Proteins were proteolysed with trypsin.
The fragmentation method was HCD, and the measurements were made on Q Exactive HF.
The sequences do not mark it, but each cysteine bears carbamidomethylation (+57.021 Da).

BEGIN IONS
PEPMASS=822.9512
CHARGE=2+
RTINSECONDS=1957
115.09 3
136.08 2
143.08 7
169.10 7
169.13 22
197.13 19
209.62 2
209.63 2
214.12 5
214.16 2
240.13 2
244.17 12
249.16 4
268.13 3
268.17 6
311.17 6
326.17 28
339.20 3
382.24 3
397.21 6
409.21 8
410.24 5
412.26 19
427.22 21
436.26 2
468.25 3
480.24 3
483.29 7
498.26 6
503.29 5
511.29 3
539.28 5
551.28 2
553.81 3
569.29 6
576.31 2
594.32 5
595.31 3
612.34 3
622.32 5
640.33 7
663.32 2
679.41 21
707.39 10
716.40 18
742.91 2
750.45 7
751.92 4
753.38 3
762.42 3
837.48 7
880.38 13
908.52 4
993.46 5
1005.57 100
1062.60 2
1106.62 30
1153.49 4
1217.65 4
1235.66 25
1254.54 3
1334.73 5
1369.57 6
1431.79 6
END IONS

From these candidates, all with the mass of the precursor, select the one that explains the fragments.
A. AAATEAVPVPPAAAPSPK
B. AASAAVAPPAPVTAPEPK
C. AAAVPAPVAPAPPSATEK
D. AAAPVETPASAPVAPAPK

Best fit: D

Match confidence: 99%
Ions assigned: 115.09 -> a2; 143.08 -> b2; 169.10 -> int(AP); 169.13 -> int(PV-CO); 197.13 -> int(PV); 214.12 -> b3; 240.13 -> int(AAP); 244.17 -> y2; 268.17 -> int(APV); 311.17 -> b4; 326.17 -> int(PVE); 339.20 -> int(AAPV); 382.24 -> a5; 397.21 -> int(APVE); 410.24 -> b5; 412.26 -> y4; 427.22 -> int(PVET); 436.26 -> int(PVAPA); 483.29 -> y5; 503.29 -> y11^2; 511.29 -> a6; 539.28 -> b6; 553.81 -> y12^2; 595.31 -> int(PVETPA); 612.34 -> a7; 622.32 -> b7-H2O; 640.33 -> b7; 679.41 -> y7; 707.39 -> y15-H2O^2; 716.40 -> y15^2; 742.91 -> y16-H2O^2; 750.45 -> y8; 751.92 -> y16^2; 837.48 -> y9; 908.52 -> y10; 1005.57 -> y11; 1106.62 -> y12; 1217.65 -> y13-H2O; 1235.66 -> y13; 1334.73 -> y14; 1431.79 -> y15
Probable second peptide in the scan: IYDTCIGCTQCVR (2+, m/z 823.36): 663.32 -> y5; 880.38 -> y7; 993.46 -> y8; 1153.49 -> y9; 1254.54 -> y10; 1369.57 -> y11